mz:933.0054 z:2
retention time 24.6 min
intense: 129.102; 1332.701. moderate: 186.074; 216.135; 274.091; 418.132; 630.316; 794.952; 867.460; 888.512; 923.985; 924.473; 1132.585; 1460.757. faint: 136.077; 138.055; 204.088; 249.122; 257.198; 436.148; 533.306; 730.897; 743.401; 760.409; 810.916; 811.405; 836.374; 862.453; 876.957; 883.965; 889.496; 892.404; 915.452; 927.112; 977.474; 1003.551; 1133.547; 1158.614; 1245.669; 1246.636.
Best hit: FEKKSLEDKTERELL
Assignment confidence: confident, 99%
Mods: none
Chemical formula: C82H137N21O28
Bonds covered: 10 of 14
Species: Homo sapiens
Neutral mass: 1863.996 Da
Stretches of unproven order: F1-E2, T10-E13
Peak labels: {"216.14": "int. KS", "249.12": "a2+", "257.20": "int. KK", "533.31": "b4+", "730.90": "y12++", "743.40": "y6-NH3+", "760.41": "y6+", "794.95": "y13++", "810.92": "b13++", "862.45": "b7+", "867.46": "b14++", "888.51": "y7+", "923.99": "parent-H2O++", "924.47": "parent-NH3++", "1003.55": "y8+", "1132.59": "y9+", "1245.67": "y10+", "1332.70": "y11+"}

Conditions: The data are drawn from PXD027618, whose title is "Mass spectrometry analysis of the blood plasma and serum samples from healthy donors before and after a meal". The sample was obtained from Homo sapiens. Healthy donors gave serum before a meal and 3, 5, 7 and 9 h after a meal to follow how microbiota-derived (non-human) peptides in the bloodstream change over time after food intake. Serum peptidomes were searched against a combined human and human-microbiota protein database. A protease was not used on the sample before the peptides were measured. Acquisition was done on Q Exactive HF.